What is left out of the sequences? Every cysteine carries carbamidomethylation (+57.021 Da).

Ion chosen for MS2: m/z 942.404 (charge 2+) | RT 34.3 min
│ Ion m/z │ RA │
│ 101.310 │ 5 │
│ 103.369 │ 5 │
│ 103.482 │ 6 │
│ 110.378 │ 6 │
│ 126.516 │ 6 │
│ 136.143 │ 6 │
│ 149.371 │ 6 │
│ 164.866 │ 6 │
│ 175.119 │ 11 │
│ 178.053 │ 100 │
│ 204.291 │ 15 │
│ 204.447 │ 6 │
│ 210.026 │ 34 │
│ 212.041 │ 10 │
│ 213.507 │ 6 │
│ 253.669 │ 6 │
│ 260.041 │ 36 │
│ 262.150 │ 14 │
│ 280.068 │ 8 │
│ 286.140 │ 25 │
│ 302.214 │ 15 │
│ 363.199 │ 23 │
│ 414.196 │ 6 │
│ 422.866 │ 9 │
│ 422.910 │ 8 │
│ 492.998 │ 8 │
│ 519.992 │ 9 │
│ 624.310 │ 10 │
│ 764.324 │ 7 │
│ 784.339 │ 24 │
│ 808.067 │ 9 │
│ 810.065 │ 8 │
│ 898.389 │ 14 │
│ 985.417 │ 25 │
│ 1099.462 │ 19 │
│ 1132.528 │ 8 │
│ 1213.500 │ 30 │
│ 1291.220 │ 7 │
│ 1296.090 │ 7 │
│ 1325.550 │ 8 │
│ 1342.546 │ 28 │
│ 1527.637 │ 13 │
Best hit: GLDAGQENNSNCNFTSR
Estimated confidence: secure
Mods: only the fixed ones
Formula: C73H114N26O31S
Calculated monoisotopic mass: 1882.7864 Da
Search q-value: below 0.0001
Protein match: Zinc finger and BTB domain-containing protein 44 (ZBTB44, Q8NCP5)
Residues: 140-156
Organism: Homo sapiens
Precursor neutral mass: 1882.793 Da
Stretches of unproven order: G1-D3, N13-F14
Ions assigned:
175.12,y(1)
262.15,y(2)
363.20,y(3)
624.31,y(5)
784.34,y(6)
898.39,y(7)
985.42,y(8)
1099.46,y(9)
1213.50,y(10)
1342.55,y(11)
1527.64,y(13)
764.32,y(13)^2
286.14,b(3)
414.20,b(5)

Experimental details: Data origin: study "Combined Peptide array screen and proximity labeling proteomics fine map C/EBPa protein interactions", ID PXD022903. The sample material stems from Homo sapiens. Conditions of this sample: strain: NB4; material: cells; extract: neutravidin pulldown of biotinylated proteins; method: BioID, label-free DDA, Q Exactive HF-X. The digest was prepared with trypsin. The fragments were produced by HCD.